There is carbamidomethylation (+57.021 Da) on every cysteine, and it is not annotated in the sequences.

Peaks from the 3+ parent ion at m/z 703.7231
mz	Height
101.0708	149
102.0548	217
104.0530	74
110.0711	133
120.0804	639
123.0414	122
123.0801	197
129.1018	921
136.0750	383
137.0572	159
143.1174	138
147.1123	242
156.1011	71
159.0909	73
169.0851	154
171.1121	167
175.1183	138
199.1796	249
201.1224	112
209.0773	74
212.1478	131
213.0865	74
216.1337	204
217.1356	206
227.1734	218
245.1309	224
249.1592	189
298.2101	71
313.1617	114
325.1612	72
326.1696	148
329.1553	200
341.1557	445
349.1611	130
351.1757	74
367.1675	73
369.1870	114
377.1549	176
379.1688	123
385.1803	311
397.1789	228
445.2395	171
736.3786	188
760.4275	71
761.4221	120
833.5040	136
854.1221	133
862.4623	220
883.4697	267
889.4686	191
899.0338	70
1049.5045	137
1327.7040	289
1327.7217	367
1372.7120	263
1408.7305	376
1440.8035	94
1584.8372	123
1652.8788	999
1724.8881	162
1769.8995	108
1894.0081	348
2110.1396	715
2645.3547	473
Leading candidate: SKGLAPDLPEDLYHLIK[Lactyl]K
Confidence: 0.25
Could also be: nothing close
Measured neutral mass: 2108.147 Da
Marked peaks:
102.0548: immonium E
110.0711: immonium H
129.1018: y1-H2O
136.0750: immonium Y
147.1123: y1
216.1337: b2
326.1696: int PDL
862.4623: y14 2+
1327.7217: y10
1440.8035: y11
1652.8788: y13
1894.0081: y16

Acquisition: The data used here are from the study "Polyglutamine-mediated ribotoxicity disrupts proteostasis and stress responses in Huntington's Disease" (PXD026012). Species listed for the study: Homo sapiens and Mus musculus. Sample details: method: HCD, Orbitrap MS/MS peak list (MaxQuant). Peptides were produced with trypsin as the protease. Note that fragments of known charge are reported as if singly charged.